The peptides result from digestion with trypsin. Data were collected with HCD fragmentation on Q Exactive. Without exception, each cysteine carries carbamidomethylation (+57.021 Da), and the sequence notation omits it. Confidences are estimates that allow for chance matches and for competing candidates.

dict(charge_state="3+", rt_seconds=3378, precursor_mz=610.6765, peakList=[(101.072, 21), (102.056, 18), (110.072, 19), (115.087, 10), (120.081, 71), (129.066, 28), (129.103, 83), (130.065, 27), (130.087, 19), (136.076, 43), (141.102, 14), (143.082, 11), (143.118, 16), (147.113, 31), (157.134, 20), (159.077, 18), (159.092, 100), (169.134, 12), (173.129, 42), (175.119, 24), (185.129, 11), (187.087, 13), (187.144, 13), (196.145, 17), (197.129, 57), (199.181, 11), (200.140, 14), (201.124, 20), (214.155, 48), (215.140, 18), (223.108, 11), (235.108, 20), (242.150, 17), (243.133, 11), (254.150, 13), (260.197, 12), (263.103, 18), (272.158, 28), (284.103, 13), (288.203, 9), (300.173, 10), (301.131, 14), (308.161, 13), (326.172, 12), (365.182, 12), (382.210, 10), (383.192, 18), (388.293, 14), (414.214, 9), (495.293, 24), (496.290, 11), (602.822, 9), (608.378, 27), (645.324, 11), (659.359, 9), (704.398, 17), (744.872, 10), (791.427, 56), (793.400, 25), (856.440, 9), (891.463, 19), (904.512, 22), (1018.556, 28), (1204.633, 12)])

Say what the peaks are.
147.113,y1
260.197,y2
388.293,y3
704.398,y6
791.427,y7
904.512,y8
1018.556,y9
1204.633,y10
602.822,y10^2+
659.359,y11^2+
242.150,b2
129.103,y1-H2O
130.087,y1-NH3
326.172,b3-NH3
382.210,b4-H2O
383.192,b4-NH3
495.293,b5-H2O
608.378,b6-H2O
101.072,a1
214.155,a2
414.214,internal-LWN
159.092,immonium W

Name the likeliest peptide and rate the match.
1. QITGLLWNLSSNDKLK: 99%